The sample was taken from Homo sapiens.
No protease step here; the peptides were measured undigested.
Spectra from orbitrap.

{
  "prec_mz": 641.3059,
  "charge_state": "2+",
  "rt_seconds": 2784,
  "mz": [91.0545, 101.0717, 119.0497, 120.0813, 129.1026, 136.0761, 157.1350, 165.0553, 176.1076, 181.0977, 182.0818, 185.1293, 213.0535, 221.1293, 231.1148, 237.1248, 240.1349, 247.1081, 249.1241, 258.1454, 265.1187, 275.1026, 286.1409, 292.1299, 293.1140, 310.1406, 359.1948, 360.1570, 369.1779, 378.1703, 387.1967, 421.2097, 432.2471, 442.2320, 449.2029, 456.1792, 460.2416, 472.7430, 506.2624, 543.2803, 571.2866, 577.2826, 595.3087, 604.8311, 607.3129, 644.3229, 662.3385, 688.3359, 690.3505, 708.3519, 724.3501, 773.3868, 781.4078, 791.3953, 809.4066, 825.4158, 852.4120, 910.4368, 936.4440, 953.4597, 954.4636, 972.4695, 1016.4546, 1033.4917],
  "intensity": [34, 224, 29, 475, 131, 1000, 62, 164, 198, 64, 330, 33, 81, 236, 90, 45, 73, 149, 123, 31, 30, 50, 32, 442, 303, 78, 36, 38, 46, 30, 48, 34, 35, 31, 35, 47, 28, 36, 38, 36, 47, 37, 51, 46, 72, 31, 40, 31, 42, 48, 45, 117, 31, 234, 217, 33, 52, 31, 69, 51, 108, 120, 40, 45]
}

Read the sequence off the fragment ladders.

The neutral mass of the precursor (m/z 641.3059, 2+) is 1280.597 Da.

y ladder as read from the C-terminus, with water plus a proton (19.018) as the base:
y1 182.0818: +163.0640 = Y
y2 310.1406: +128.0588 = Q
y 1033.4917: +723.3511 = a stretch that the mass alone does not identify
End of the y ladder to MH+: 248.11 = maybe F + T; order not shown

b series, N-terminal end first, starting from the mass of a proton (1.007):
b2 249.1241: +248.1168 = maybe F + T; order not shown
b3 378.1703: +129.0462 = E
b4 506.2624: +128.0921 = K
b5 607.3129: +101.0505 = T
b6 708.3519: +101.0390 = T
b7 809.4066: +101.0547 = T
b8 972.4695: +163.0629 = Y
Taking water and the last b ion from MH+ leaves 291.12 = maybe Q + Y; order not shown

Partial sequence: <248.1168>EKTTTYQY.

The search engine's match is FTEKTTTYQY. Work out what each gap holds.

FT accounts for the 248.1168 gap (calc. 248.116).
Peptide mass: 1280.592 Da (calculated).

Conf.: secure, 99%
Assignments:
  182.0818 y1 +Y
  310.1406 y2 +Q
  1033.4917 y8
  249.1241 b2 +FT
  378.1703 b3 +E
  506.2624 b4 +K
  607.3129 b5 +T
  708.3519 b6 +T
  809.4066 b7 +T
  972.4695 b8 +Y
  292.1299 y2-H2O
  293.1140 y2-NH3
  456.1792 y3-NH3
  1016.4546 y8-NH3
  231.1148 b2-H2O
  360.1570 b3-H2O
  690.3505 b6-H2O
  791.3953 b7-H2O
  954.4636 b8-H2O
  221.1293 a2
  781.4078 a7
  237.1248 TY-CO internal
  240.1349 EK-H2O internal
  247.1081 TY-H2O internal
  258.1454 EK internal
  265.1187 TY internal
  359.1948 TEK internal
  432.2471 KTTT internal
  460.2416 TEKT internal
  101.0717 immonium Q
  120.0813 immonium F
  136.0761 immonium Y